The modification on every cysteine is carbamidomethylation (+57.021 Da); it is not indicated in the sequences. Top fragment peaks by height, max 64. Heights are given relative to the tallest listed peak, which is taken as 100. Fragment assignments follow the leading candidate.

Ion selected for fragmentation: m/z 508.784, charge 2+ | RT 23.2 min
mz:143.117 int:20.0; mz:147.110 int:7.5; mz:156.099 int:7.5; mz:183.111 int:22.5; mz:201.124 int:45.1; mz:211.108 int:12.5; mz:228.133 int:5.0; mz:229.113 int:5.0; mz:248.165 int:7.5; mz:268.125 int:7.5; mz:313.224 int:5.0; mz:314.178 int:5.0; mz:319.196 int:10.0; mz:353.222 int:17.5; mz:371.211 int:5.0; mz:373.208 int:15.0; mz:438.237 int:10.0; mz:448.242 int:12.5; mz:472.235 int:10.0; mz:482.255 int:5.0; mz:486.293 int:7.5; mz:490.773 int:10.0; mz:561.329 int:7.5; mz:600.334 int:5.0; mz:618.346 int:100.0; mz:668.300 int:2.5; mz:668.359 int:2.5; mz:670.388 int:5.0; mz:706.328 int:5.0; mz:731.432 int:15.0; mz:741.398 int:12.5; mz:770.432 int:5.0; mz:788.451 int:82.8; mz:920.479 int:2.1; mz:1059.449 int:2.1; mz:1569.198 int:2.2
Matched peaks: 147.110 [y1], 201.124 [a2], 211.108 [b2-H2O], 228.133 [GLG internal], 248.165 [y2], 268.125 [b3-H2O], 319.196 [y3], 438.237 [b5-H2O], 448.242 [y4], 561.329 [y5], 600.334 [y6-H2O], 618.346 [y6], 731.432 [y7], 770.432 [y8-H2O], 788.451 [y8]
Suggested sequence: EVGLGLEATK (almost certain, 99%)
Chemical formula: C44H77N11O16
Theoretical neutral mass: 1015.5550 Da
Matched intensity: 66%
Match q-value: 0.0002
Stretches of unproven order: E1-V2

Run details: This sample is of Cicer arietinum origin. Phenol extraction with methanolic ammonium acetate precipitation, TFE-based in-solution trypsin digestion, TiO2 phosphopeptide enrichment; LC-MS/MS on TripleTOF 6600. Recorded for this sample: material: seed; extract: TiO2 phosphopeptide enrichment. Cleaved with trypsin. Measurements were performed with TripleTOF 6600 as the instrument.